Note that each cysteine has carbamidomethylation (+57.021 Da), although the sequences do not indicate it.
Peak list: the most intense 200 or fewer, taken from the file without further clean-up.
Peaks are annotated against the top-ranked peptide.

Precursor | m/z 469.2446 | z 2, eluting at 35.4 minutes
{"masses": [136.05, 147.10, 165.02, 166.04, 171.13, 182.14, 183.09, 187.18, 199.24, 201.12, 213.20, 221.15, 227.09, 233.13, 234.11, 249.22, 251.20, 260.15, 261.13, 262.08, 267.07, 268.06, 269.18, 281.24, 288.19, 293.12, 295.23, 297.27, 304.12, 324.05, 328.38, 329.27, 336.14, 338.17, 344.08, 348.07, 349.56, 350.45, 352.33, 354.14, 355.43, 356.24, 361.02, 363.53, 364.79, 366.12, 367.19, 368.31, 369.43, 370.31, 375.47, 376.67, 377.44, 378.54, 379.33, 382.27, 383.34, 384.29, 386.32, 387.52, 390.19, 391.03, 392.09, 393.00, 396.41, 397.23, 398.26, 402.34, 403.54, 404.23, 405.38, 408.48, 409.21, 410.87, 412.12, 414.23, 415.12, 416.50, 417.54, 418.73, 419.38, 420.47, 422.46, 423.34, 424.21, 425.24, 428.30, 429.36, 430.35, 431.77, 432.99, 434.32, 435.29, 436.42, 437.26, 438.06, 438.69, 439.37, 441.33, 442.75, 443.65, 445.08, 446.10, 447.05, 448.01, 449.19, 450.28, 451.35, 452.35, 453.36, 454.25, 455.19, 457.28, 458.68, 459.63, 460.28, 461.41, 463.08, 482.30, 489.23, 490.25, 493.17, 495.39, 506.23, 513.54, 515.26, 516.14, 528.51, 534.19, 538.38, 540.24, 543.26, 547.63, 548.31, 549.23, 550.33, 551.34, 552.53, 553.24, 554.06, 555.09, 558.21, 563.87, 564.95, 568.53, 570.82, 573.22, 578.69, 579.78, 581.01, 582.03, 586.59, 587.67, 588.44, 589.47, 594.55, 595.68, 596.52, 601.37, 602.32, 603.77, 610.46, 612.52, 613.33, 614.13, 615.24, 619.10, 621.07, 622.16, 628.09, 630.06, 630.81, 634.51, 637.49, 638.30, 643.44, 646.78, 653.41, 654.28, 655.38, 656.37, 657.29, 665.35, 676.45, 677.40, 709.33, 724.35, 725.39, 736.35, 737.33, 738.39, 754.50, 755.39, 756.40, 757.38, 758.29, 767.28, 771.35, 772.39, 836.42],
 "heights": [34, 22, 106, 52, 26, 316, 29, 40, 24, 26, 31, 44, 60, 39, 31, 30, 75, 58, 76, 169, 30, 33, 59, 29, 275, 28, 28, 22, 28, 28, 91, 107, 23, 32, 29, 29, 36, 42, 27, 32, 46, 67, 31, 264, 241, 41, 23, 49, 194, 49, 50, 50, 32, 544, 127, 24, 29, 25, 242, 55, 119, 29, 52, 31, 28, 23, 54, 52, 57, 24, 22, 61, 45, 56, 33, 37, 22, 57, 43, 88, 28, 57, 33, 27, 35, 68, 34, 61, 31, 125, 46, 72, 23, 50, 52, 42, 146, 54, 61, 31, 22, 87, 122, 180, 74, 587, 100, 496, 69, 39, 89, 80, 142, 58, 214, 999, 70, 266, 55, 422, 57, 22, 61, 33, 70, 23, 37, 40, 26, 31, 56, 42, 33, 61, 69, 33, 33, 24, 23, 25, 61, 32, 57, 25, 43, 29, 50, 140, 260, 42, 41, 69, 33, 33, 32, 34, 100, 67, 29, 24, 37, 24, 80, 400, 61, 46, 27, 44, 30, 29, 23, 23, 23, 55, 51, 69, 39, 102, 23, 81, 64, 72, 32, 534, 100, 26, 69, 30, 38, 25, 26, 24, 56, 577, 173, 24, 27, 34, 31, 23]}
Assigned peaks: y1 182.14, y4 449.19, y5 548.31, y6 676.45, y7 836.42, y7²⁺ 418.73, b2 262.08, b3 390.19, b4 489.23, b7 756.40, y1-NH3 165.02, p-H2O²⁺ 460.28, imm(Y) 136.05, b3 isotope 391.03, y4 isotope 450.28, b4 isotope 490.25, y6 isotope 677.40, b7 isotope 757.38
Candidates, best first:
- TCKVPGLY (confidence 99%)
Formula: C42H68N10O12S
Calculated mass: 936.4739 Da
Matched intensity: 28%
Backbone bonds with an ion: 5 of 7
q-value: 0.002
Precursor neutral mass: 936.475 Da
Residues whose order the peaks leave open: P5-L7

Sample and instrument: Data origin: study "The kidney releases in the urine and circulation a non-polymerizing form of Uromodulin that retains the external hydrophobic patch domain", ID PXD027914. The sample was obtained from Homo sapiens. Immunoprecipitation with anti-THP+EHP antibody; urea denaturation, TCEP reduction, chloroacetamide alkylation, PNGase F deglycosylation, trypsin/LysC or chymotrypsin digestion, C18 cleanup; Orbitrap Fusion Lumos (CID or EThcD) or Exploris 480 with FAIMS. Conditions of this sample: method: Orbitrap Fusion Lumos, chymotrypsin digest, CID. Enzyme used for proteolysis: chymotrypsin. MS/MS fragmentation: CID. Fragment tolerance: 0.5 m/z.